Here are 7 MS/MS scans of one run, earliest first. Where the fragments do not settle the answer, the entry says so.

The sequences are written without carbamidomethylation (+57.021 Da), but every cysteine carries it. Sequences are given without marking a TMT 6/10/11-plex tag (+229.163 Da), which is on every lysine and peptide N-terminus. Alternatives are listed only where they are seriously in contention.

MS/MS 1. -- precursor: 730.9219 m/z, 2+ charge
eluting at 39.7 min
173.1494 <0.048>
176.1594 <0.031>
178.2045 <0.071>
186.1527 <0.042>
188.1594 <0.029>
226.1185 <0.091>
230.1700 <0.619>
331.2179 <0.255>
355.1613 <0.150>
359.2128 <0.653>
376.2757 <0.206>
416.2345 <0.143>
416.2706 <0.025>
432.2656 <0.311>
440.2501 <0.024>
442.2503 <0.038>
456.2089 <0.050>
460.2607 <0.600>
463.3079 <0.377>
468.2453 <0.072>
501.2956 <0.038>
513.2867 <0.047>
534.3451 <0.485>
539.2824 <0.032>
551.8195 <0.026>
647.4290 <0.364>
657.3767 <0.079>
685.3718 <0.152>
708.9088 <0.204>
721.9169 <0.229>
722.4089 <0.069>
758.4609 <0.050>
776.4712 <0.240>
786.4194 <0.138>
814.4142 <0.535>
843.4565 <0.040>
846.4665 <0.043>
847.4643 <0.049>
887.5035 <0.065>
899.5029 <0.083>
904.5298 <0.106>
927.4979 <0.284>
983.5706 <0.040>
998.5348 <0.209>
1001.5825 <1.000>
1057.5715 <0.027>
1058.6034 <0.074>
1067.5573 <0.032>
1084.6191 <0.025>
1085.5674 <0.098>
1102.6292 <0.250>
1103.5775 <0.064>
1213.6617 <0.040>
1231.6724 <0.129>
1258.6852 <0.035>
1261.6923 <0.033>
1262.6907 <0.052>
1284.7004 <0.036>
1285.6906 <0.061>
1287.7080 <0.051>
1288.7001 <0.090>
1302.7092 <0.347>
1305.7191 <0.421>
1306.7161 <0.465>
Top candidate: ETPQEIASK (confidence 99%)
Intensity explained: 75%; Backbone bonds with an ion: 8 of 8; Stretches of unproven order: none
Matched peaks:
- y7, 1001.5825
- b1, 359.2128
- intact tag, 230.1700
- b2, 460.2607
- b5, 814.4142
- y3, 534.3451
- y2, 463.3079
- y4, 647.4290
- a2, 432.2656
- b6, 927.4979
- a1, 331.2179
- y8, 1102.6292
- y5, 776.4712
- precursor-H2O²⁺, 721.9169
- b7, 998.5348
- y1, 376.2757
- b4, 685.3718
- int PQE, 355.1613
- a5, 786.4194
- y6, 904.5298
- b8, 1085.5674
- int PQ, 226.1185
- a6, 899.5029
- a4, 657.3767
- int PQEI, 468.2453
- precursor-NH3²⁺, 722.4089
- y6-NH3, 887.5035
- y5-H2O, 758.4609
- int TPQE, 456.2089
- y7-H2O, 983.5706
- b2-H2O, 442.2503
- y7²⁺, 501.2956
- int PQEIA, 539.2824
- b8-H2O, 1067.5573
- a8, 1057.5715
- y8²⁺, 551.8195
- y8-H2O, 1084.6191

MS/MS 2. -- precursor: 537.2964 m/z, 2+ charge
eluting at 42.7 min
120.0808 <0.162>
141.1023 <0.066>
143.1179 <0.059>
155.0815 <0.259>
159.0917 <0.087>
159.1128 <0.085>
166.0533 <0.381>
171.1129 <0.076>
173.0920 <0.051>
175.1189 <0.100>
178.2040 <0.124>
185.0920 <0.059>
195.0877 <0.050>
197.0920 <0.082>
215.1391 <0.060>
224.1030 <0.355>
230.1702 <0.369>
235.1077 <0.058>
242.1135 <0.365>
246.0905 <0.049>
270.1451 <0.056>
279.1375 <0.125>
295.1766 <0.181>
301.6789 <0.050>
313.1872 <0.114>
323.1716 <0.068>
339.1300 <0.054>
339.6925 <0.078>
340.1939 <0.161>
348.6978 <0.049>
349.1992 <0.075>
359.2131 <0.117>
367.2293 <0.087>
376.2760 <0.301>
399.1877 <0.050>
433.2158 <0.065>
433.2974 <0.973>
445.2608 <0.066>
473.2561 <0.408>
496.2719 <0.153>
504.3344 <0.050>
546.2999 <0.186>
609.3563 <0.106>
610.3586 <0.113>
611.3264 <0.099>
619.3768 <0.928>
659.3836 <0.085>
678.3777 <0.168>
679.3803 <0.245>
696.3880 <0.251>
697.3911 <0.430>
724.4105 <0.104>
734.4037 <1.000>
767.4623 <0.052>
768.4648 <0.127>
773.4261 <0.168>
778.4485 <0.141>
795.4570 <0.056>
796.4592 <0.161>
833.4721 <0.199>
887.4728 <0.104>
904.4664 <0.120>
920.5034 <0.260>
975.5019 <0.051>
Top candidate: HELSVIM(+15.99) (confidence 45%); alternatively HELSVLM(+15.99) (confidence 45%)
Leucine and isoleucine cannot be told apart here.
Matched peaks (best match):
- y1, 166.0533
- intact tag, 230.1702
- b4, 696.3880
- b4-H2O, 678.3777
- b2, 496.2719
- y2, 279.1375
- b3, 609.3563
- b1, 367.2293
- b4-H2O²⁺, 339.6925
- y2-CH4SO, 215.1391
- b5, 795.4570
- a5, 767.4623
- b4²⁺, 348.6978

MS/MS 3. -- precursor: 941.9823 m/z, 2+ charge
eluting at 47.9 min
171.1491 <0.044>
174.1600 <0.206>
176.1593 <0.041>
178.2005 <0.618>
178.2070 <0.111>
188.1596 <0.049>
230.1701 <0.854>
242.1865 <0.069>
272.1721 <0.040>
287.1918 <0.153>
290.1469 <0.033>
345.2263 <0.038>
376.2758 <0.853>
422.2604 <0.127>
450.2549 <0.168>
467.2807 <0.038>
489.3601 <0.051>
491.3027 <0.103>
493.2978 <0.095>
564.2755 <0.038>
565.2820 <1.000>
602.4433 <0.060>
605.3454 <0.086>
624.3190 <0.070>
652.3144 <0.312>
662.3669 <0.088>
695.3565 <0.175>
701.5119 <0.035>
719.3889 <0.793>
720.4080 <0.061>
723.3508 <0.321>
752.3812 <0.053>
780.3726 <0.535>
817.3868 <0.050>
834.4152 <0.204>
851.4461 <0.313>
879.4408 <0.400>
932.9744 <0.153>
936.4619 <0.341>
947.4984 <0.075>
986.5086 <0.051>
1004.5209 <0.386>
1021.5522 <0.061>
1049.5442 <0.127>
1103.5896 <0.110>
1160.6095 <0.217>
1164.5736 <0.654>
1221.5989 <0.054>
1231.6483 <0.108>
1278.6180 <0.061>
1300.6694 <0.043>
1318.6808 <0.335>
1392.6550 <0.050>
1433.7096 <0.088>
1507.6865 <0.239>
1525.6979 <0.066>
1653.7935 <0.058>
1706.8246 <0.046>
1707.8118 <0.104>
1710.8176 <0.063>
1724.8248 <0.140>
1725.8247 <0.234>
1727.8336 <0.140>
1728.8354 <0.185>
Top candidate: GYDSAGVGLDGGNDK (confidence 99%)
Intensity explained: 79%; Backbone bonds with an ion: 14 of 14; Stretches of unproven order: none
Matched peaks:
- b3, 565.2820
- intact tag, 230.1701
- y1, 376.2758
- y5, 719.3889
- b10, 1164.5736
- b6, 780.3726
- b7, 879.4408
- y8, 1004.5209
- b8, 936.4619
- y12, 1318.6808
- b5, 723.3508
- a7, 851.4461
- b4, 652.3144
- b14, 1507.6865
- y10, 1160.6095
- y6, 834.4152
- a5, 695.3565
- b2, 450.2549
- b1, 287.1918
- precursor-H2O²⁺, 932.9744
- a2, 422.2604
- b9, 1049.5442
- y9, 1103.5896
- y11, 1231.6483
- y2, 491.3027
- y4, 662.3669
- y13, 1433.7096
- y3, 605.3454
- y7, 947.4984
- a4, 624.3190
- b12, 1278.6180
- a9, 1021.5522
- b11, 1221.5989
- a6, 752.3812
- y8-H2O, 986.5086
- y6-NH3, 817.3868
- b13, 1392.6550
- y12-H2O, 1300.6694

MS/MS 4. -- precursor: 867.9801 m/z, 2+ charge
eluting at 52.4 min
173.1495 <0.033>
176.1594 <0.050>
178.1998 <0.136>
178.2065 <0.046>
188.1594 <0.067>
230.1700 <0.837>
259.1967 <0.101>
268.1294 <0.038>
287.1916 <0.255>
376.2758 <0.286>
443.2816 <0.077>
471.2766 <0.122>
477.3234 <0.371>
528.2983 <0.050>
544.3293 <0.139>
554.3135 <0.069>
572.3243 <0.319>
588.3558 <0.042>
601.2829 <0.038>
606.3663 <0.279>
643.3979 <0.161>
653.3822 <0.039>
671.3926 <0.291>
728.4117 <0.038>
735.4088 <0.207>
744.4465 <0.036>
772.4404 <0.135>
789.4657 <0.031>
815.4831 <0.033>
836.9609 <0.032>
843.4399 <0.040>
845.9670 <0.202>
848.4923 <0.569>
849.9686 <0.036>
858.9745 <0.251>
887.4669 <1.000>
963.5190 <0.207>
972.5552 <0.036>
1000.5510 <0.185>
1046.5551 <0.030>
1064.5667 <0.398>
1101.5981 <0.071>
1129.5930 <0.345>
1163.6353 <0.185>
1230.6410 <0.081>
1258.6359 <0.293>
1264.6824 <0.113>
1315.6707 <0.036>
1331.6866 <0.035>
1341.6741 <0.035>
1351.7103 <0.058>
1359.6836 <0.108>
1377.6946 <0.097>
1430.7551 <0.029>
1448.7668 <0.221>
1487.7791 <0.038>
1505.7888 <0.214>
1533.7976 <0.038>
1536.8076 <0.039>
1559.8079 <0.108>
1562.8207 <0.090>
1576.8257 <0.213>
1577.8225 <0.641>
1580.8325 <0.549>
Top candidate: GPSTVTDLEETK (confidence 99%)
Intensity explained: 74%; Backbone bonds with an ion: 11 of 11; Stretches of unproven order: none
Matched peaks:
- b7, 887.4669
- intact tag, 230.1700
- y5, 848.4923
- y7, 1064.5667
- y2, 477.3234
- b9, 1129.5930
- b4, 572.3243
- b10, 1258.6359
- b5, 671.3926
- y1, 376.2758
- y3, 606.3663
- b1, 287.1916
- precursor-H2O²⁺, 858.9745
- y11, 1448.7668
- y4, 735.4088
- y6, 963.5190
- b8, 1000.5510
- y8, 1163.6353
- a5, 643.3979
- a4, 544.3293
- b6, 772.4404
- b3, 471.2766
- y9, 1264.6824
- b11, 1359.6836
- a1, 259.1967
- a10, 1230.6410
- a3, 443.2816
- a9, 1101.5981
- b4-H2O, 554.3135
- y10, 1351.7103
- y3-H2O, 588.3558
- b5-H2O, 653.3822
- int PSTVTD, 601.2829
- a8, 972.5552
- a6, 744.4465
- b11-H2O, 1341.6741
- a11, 1331.6866
- y7-H2O, 1046.5551
- y11-H2O, 1430.7551

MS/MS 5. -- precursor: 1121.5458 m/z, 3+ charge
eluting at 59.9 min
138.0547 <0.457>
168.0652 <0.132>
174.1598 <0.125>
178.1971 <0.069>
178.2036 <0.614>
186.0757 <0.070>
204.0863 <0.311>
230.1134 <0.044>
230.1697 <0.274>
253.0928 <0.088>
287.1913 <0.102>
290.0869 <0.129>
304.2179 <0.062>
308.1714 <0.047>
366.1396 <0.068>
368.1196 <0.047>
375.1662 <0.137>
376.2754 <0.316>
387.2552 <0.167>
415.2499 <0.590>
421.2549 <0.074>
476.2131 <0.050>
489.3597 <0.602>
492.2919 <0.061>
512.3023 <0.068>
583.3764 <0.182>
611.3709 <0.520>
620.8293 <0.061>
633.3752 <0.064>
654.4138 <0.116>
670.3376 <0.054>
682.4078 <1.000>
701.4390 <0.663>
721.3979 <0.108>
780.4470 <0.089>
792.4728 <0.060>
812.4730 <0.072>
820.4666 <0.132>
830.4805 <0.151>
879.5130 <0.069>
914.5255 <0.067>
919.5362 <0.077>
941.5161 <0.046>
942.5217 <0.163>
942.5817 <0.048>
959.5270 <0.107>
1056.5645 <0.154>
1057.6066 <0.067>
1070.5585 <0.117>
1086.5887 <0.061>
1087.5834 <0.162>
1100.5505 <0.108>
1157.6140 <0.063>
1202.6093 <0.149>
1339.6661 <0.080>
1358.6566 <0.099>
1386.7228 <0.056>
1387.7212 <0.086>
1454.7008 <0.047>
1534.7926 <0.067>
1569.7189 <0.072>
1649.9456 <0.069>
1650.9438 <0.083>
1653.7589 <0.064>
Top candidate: GQPVAPYNTTQFLM(+15.99)DDHDQEEPDLK (confidence 99%)
Intensity explained: 65%; Backbone bonds with an ion: 19 of 24; Stretches of unproven order: P6-Y7, T10-Q11, F12-M14, P22-D23
Matched peaks:
- b5, 682.4078
- y4, 701.4390
- y2, 489.3597
- b2, 415.2499
- b4, 611.3709
- y1, 376.2754
- intact tag, 230.1697
- a4, 583.3764
- a2, 387.2552
- b7, 942.5217
- y7, 1087.5834
- b8, 1056.5645
- y5, 830.4805
- y8, 1202.6093
- int PYN, 375.1662
- y7-NH3, 1070.5585
- a5, 654.4138
- y6, 959.5270
- b1, 287.1913
- int DH, 253.0928
- b11 iso1, 1387.7212
- y9, 1339.6661
- y5-H2O, 812.4730
- y11, 1569.7189
- b3, 512.3023
- a7, 914.5255
- b9, 1157.6140
- b11, 1386.7228
- y9²⁺, 670.3376
- int PYNT, 476.2131
- y10, 1454.7008
- int DDH, 368.1196
- y6-H2O, 941.5161
- int TQ, 230.1134

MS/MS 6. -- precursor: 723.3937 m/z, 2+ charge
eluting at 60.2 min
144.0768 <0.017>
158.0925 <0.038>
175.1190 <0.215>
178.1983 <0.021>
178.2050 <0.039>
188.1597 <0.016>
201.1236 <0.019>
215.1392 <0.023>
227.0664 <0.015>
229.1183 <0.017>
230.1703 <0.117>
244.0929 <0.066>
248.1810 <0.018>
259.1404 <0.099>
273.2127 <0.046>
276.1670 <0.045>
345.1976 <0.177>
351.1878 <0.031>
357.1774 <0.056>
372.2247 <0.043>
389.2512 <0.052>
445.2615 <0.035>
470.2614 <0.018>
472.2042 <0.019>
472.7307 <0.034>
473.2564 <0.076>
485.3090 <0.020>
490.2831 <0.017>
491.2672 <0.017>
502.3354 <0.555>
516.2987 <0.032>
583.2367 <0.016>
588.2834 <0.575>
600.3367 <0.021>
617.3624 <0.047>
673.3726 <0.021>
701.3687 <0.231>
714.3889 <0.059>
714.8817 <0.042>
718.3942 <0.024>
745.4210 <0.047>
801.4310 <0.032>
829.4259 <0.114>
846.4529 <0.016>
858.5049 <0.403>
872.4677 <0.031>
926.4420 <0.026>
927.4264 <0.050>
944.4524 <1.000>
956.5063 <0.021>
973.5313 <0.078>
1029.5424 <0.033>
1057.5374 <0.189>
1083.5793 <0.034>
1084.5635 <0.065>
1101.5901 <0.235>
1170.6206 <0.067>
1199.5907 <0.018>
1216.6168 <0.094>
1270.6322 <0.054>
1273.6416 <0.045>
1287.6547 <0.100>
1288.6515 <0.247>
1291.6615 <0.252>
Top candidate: DQDLQDILTR (confidence 99%)
Intensity explained: 81%; Backbone bonds with an ion: 9 of 9; Stretches of unproven order: none
Matched peaks:
- b6, 944.4524
- b3, 588.2834
- y4, 502.3354
- y7, 858.5049
- y9, 1101.5901
- b4, 701.3687
- y1, 175.1190
- b7, 1057.5374
- b1, 345.1976
- intact tag, 230.1703
- b5, 829.4259
- y2-NH3, 259.1404
- y8, 973.5313
- b2, 473.2564
- b8, 1170.6206
- int QD, 244.0929
- y9-NH3, 1084.5635
- precursor-H2O²⁺, 714.3889
- int QDL, 357.1774
- y3, 389.2512
- b6-NH3, 927.4264
- y6, 745.4210
- y5, 617.3624
- y2, 276.1670
- y3-NH3, 372.2247
- precursor-NH3²⁺, 714.8817
- y1-NH3, 158.0925
- a2, 445.2615
- y9-H2O, 1083.5793
- a7, 1029.5424
- a5, 801.4310
- b6-H2O, 926.4420
- int LT, 215.1392
- a4, 673.3726
- y5-NH3, 600.3367
- y8-NH3, 956.5063
- y4-NH3, 485.3090
- int DLQD, 472.2042
- int DL-CO, 201.1236
- int LQDI, 470.2614
- int DL, 229.1183

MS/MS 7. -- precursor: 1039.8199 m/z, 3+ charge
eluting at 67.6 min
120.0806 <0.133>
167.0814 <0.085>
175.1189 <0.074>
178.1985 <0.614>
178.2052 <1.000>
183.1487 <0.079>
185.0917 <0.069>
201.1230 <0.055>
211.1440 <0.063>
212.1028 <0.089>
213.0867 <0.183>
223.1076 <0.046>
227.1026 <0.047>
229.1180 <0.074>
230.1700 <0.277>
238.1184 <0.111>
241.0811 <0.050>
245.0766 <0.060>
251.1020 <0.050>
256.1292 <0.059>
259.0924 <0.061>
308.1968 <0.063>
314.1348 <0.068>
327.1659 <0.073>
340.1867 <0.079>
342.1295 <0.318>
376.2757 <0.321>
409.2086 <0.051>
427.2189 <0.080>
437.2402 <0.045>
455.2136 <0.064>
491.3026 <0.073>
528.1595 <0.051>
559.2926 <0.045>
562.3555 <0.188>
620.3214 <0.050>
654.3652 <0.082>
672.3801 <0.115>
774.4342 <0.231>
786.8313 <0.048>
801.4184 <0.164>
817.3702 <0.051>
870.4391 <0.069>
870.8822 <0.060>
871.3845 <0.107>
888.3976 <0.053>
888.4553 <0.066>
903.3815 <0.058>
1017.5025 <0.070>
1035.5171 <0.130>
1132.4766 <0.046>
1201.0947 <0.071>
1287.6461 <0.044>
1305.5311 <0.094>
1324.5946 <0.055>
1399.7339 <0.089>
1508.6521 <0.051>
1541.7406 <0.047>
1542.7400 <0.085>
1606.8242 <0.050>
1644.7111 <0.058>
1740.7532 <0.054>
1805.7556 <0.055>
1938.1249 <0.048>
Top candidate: AEELESFCEGGM(+15.99)LDSDTLNPDWK (confidence 90%)
Intensity explained: 28%; Backbone bonds with an ion: 9 of 22; Stretches of unproven order: A1-E3, C8-E9, G10-N19, P20-D21
Matched peaks:
- y1, 376.2757
- intact tag, 230.1700
- y4, 774.4342
- y2, 562.3555
- b5, 801.4184
- imm F, 120.0806
- b7, 1035.5171
- b4, 672.3801
- b4-H2O, 654.3652
- b7-H2O, 1017.5025
- b6-H2O, 870.4391
- b6, 888.4553
- b9, 1324.5946
- b3, 559.2926
- y9-NH3, 1287.6461

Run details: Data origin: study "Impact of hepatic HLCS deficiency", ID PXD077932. Taxon: Mus musculus. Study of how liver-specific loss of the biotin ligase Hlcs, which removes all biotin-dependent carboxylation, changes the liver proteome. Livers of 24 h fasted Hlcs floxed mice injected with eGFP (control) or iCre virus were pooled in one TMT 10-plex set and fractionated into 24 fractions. Conditions of this sample: run type: fraction series; material: liver; genotype: Hlcs floxed; time: 24 h fasted; tmt mix: eGFP-injected control and iCre-injected Hlcs liver knockout; fraction: 18. The digest was prepared with trypsin. The spectra come from Orbitrap Fusion Lumos, and fragmentation was by HCD.